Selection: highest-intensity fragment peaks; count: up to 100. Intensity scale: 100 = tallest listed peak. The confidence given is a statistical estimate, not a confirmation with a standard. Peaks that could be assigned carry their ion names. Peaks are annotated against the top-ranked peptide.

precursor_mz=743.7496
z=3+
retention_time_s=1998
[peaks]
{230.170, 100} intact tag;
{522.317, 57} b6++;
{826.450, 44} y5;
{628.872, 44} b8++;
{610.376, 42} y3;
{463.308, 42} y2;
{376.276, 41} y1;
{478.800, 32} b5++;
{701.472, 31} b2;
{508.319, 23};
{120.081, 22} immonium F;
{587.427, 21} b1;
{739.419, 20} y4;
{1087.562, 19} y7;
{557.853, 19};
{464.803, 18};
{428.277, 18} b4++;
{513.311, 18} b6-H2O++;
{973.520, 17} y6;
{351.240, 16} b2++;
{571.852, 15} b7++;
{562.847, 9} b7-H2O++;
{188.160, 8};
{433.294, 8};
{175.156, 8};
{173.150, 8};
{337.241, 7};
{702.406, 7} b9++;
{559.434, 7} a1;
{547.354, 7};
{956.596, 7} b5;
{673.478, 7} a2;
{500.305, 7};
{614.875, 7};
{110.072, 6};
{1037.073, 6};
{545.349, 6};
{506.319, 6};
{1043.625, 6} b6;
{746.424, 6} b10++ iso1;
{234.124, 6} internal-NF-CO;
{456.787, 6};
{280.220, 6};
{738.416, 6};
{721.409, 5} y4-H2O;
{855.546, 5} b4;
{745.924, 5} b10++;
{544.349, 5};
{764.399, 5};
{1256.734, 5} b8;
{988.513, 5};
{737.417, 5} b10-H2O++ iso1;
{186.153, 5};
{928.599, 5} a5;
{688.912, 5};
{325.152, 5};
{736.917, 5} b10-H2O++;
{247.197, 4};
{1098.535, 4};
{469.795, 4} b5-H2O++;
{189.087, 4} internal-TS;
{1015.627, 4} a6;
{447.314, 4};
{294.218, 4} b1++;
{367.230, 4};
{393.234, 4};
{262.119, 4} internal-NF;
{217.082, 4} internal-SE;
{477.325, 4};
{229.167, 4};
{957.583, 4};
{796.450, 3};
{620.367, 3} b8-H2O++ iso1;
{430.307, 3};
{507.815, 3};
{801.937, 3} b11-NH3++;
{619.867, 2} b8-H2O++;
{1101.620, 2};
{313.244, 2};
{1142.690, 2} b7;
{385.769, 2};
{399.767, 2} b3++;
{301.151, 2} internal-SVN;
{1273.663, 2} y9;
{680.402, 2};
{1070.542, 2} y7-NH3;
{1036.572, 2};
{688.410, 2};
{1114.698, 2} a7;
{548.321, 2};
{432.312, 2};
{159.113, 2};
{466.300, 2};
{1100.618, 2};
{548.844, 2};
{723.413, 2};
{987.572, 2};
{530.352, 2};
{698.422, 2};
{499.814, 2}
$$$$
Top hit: (+229.16)-K(+229.16)NPGTSVNFSEFSK(+229.16) (prob. 0.99)
Modifications: a TMT 6/10/11-plex tag on the N-terminus, a TMT 6/10/11-plex tag on K1 and a TMT 6/10/11-plex tag on K14 | Formula: C92[13C]12H164N21[15N]3O29 | Calculated mass: 2228.2410 Da | Cleavages seen: 13 of 13 | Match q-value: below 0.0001 | Taxon: Danio rerio | Order not fixed by the main ion series: none

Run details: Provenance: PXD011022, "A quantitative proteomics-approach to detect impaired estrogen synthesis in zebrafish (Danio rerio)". The sample under study is from Danio rerio. Recorded for this sample: material: testis; time: 21 days exposure. Protein digestion was performed with trypsin. The mass spectrometer used for acquisition was Q Exactive.